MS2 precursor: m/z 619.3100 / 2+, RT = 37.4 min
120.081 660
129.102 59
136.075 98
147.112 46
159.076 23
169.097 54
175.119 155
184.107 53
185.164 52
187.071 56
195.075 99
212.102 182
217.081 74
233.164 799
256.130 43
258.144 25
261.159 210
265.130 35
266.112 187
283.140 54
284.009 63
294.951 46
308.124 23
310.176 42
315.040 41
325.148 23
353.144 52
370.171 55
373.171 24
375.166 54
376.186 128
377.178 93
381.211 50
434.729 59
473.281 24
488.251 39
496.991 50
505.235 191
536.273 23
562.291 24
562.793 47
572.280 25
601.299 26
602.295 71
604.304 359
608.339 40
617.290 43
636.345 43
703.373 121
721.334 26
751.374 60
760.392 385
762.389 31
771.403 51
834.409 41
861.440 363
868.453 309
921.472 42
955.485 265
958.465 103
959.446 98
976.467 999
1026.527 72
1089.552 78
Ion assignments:
  175.12 y1
  377.18 y3
  505.24 y4
  604.30 y5
  703.37 y6
  760.39 y7
  861.44 y8
  976.47 y9
  1089.55 y10
  261.16 b2
  376.19 b3
  958.47 y9-18
  959.45 y9-17
  536.27 y10-18(2+)
  233.16 a2
  159.08 int. TG
  217.08 int. DT
  258.14 int. TGV
  373.17 int. DTGV
  120.08 immonium F
Rank 1: FLDTGVVQSDR with an M+1 precursor
Probability correct: 0.75
Observed mass: 1236.605 Da (M+1 peak)

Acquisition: The sample is from Homo sapiens. The digestion used trypsin. The fragmentation method was HCD.